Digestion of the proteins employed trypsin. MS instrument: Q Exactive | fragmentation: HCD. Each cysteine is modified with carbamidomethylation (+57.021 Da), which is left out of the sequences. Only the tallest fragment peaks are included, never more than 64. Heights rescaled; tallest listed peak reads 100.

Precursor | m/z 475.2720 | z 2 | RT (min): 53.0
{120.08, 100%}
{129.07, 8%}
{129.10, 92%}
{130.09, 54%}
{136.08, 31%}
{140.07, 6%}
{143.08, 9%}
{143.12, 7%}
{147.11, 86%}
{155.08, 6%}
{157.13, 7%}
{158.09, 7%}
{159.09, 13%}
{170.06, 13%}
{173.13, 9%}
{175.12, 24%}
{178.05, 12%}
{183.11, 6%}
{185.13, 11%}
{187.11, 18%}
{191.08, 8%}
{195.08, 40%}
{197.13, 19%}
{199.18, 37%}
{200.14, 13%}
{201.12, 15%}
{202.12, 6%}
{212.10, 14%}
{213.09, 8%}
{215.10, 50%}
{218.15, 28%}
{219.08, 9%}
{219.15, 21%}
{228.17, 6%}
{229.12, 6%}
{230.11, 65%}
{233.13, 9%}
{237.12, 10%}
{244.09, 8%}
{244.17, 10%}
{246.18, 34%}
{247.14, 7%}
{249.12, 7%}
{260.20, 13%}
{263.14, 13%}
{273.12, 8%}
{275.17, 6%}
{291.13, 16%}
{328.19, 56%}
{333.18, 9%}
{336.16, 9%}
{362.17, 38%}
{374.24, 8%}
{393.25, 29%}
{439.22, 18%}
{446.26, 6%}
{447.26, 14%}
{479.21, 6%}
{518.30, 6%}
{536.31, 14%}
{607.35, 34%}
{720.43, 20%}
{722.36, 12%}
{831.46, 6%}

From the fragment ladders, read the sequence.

Precursor m/z 475.2720 at 2+ works out to 948.529 Da neutral mass.

y ladder, starting at 19.018 for water plus a proton, read from the C-terminus:
y1 147.11: +128.09 = K
y2 246.18: +99.07 = V
y3 393.25: +147.07 = F
y4 536.31: +143.06 = E(+14.02)
y5 607.35: +71.04 = A
y6 720.43: +113.08 = L/I
Step from the last y ion to MH+: 229.11 = a gap consistent with Q + T

That gives <gap 229.11>LAE[+14.0157]FVK; these steps do not settle the rest. Any L could be I.

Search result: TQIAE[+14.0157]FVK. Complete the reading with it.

TQ accounts for the 229.11 gap (calc. 229.106).
Calculated mass 948.528 Da; observed 948.529 Da.

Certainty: fairly high, 90%
Peaks accounted for: immonium F at 120.08 | y1-H2O+ at 129.10 | y1+ at 147.11 | b2+ at 230.11 | internal IAE[+14.0157] at 328.19 | y1-NH3+ at 130.09 | internal AE[+14.0157]F at 362.17 | y5+ at 607.35 | y2+ at 246.18 | y3+ at 393.25 | y6+ at 720.43 | y4+ at 536.31 | b2-H2O+ at 212.10 | b2-NH3+ at 213.09 | y4-H2O+ at 518.30 | y2-H2O+ at 228.17 | y7-NH3+ at 831.46 | a2+ at 202.12